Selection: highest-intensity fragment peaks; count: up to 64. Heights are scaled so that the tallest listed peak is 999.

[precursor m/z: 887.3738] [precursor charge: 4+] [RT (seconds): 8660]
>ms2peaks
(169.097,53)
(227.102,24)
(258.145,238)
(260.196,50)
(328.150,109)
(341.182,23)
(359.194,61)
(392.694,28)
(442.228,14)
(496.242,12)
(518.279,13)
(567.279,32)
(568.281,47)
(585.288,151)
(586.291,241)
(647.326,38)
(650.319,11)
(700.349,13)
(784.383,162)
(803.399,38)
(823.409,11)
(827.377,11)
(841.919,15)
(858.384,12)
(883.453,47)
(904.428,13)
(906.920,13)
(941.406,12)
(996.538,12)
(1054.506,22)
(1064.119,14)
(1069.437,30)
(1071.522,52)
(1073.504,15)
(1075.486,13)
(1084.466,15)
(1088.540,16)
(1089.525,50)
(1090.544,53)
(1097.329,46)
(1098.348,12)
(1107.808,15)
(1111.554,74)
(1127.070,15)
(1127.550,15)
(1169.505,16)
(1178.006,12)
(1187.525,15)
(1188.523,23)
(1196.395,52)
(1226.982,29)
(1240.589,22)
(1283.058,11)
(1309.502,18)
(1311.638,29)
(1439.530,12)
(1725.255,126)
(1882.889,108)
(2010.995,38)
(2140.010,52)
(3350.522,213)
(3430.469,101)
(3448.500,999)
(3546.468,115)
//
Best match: KS(ph)DS(ph)EEEDDVIEKAELEEAEDLVHEEELK 99%
Chemical formula: C141H226N34O68P2
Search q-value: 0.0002
Neutral mass: 3545.466 Da
Peak labels: [(260.196, "y2+"), (392.694, "y6++"), (442.228, "y7++"), (518.279, "y4+"), (647.326, "y5+"), (784.383, "y6+"), (841.919, "y14++"), (883.453, "y7+"), (904.428, "y23+++"), (996.538, "y8+"), (1069.437, "b18-H3PO4++"), (1084.466, "y27+++"), (1097.329, "b9-H3PO4+"), (1111.554, "y9+"), (1127.070, "y19++"), (1196.395, "b10-H3PO4+"), (1226.982, "b21-H3PO4++"), (1240.589, "y10+"), (1309.502, "b11-H3PO4+"), (1311.638, "y11+"), (1882.889, "y16+"), (2010.995, "y17+"), (2140.010, "y18+"), (3546.468, "precursor+")]

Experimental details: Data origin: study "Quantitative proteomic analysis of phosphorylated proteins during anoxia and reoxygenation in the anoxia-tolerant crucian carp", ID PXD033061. The sample was taken from Carassius carassius. Proteins were cut into peptides with trypsin. Note that the instrument was Q Exactive.